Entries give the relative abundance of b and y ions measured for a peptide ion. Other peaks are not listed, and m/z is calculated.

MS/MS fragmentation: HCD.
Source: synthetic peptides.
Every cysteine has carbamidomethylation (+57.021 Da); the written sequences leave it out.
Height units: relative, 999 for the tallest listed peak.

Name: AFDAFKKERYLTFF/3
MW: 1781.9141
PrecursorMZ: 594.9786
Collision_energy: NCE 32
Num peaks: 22
166.086 999 y1
219.113 210 b2
313.155 250 y2
334.140 350 b3
405.177 160 b4
414.202 10 y3
547.293 40 b9++
552.245 30 b5
616.345 60 y9++
680.340 10 b6
685.367 180 b11++
689.880 70 y10++
725.398 130 y11++
735.891 589 b12++
782.912 450 y12++
808.435 20 b7
809.425 440 b13++
846.451 40 y6
856.446 160 y13++
975.493 80 y7
1103.588 110 y8
1231.683 30 y9

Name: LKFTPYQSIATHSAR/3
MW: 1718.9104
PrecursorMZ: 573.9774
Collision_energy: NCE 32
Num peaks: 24
175.119 30 y1
235.627 30 y4++
242.186 190 b2
286.151 40 y5++
321.670 70 y6++
333.188 150 y3
389.255 70 b3
470.247 170 y4
485.757 30 y9++
490.302 40 b4
539.800 30 b9++
567.289 100 y10++
571.295 340 y5
615.815 999 y11++
642.332 599 y6
666.339 370 y12++
739.873 120 y13++
755.416 180 y7
803.920 30 y14++
842.448 490 y8
965.509 40 b8
970.506 270 y9
1133.570 140 y10
1230.623 200 y11

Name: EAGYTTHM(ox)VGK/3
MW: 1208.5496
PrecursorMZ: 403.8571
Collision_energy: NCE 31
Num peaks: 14
147.113 341 y1
201.087 51 b2
204.134 670 y2
294.152 771 y5++
303.203 278 y3
344.676 759 y6++
395.200 999 y7++
450.238 594 y4
476.731 164 y8++
505.242 303 y9++
540.761 51 y10++
587.297 948 y5
688.345 493 y6
789.392 506 y7

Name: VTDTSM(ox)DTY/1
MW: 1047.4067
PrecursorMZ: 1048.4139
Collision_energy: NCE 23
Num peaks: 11
398.156 20 y3
417.198 80 b4
504.230 70 b5
545.191 310 y4
632.223 360 y5
651.265 360 b6
733.271 210 y6
766.292 749 b7
848.298 210 y7
867.340 999 b8
949.346 100 y8

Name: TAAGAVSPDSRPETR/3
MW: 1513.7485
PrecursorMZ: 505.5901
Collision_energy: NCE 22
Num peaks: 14
173.092 270 b2
244.129 80 b3
276.167 20 y2
301.151 20 b4
372.188 40 b5
373.201 70 y6++
471.256 20 b6
479.241 40 y8++
522.757 210 y9++
572.291 280 y10++
607.810 110 y11++
636.321 490 y12++
671.839 999 y13++
707.358 40 y14++

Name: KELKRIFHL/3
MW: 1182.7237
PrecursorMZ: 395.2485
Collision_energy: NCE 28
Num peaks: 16
132.102 350 y1
258.145 10 b2
269.161 180 y2
343.211 20 y5++
371.229 20 b3
384.758 90 b6++
407.258 150 y6++
416.229 40 y3
458.292 80 b7++
463.800 420 y7++
526.822 549 b8++
528.322 999 y8++
529.313 130 y4
685.414 50 y5
813.509 90 y6
915.577 20 b7

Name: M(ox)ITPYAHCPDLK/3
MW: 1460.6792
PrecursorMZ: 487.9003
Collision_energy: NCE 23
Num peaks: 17
147.113 90 y1
260.197 629 y2
261.127 210 b2
362.174 160 b3
385.187 60 y6++
415.697 10 b7++
420.705 90 y7++
472.277 70 y4
495.712 20 b8++
502.237 90 y8++
550.763 579 y9++
601.287 999 y10++
632.307 90 y5
657.829 120 y11++
769.366 60 y6
840.403 20 y7
1003.467 20 y8

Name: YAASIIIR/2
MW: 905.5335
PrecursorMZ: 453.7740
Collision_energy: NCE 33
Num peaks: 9
175.119 150 y1
235.108 370 b2
288.203 50 y2
306.145 30 b3
401.287 150 y3
514.371 120 y4
601.403 390 y5
672.440 999 y6
743.477 509 y7

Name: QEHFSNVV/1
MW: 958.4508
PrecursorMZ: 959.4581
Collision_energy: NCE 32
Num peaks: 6
395.167 999 b3
542.236 240 b4
629.268 190 b5
702.357 410 y6
743.311 220 b6
842.379 240 b7

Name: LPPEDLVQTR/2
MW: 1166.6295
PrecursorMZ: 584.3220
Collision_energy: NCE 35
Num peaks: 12
175.119 30 y1
211.144 110 b2
276.167 10 y2
404.225 40 y3
479.254 300 y8++
503.294 50 y4
527.780 949 y9++
616.378 140 y5
731.405 130 y6
860.447 120 y7
957.500 999 y8
1054.553 30 y9

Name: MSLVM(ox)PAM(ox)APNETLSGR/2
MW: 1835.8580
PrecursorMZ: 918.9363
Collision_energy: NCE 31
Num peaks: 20
175.119 41 y1
219.080 173 b2
232.140 51 y2
319.172 112 y3
332.164 357 b3
431.232 163 b4
432.257 71 y4
533.304 143 y5
578.268 71 b5
630.306 245 y12++
662.347 31 y6
703.824 82 y13++
776.390 41 y7
873.442 724 y8
944.480 398 y9
964.430 31 b9
1091.515 143 y10
1162.552 71 y11
1259.605 999 y12
1406.640 102 y13

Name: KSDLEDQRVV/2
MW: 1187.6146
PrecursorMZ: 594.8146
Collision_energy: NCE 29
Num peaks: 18
118.086 20 y1
216.134 120 b2
217.155 20 y2
331.161 180 b3
373.256 50 y3
444.245 70 b4
486.741 200 b8++
487.251 70 y8++
501.314 999 y4
536.275 230 b9++
573.288 90 b5
616.341 240 y5
688.315 470 b6
745.384 270 y6
816.373 20 b7
858.468 260 y7
973.495 320 y8
1060.527 709 y9

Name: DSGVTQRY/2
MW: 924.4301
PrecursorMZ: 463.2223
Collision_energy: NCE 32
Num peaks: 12
182.081 50 y1
203.066 100 b2
260.088 90 b3
284.148 20 y4++
338.182 60 y2
359.156 20 b4
466.241 140 y3
567.289 999 y4
666.357 130 y5
723.378 470 y6
744.363 10 b7
810.410 10 y7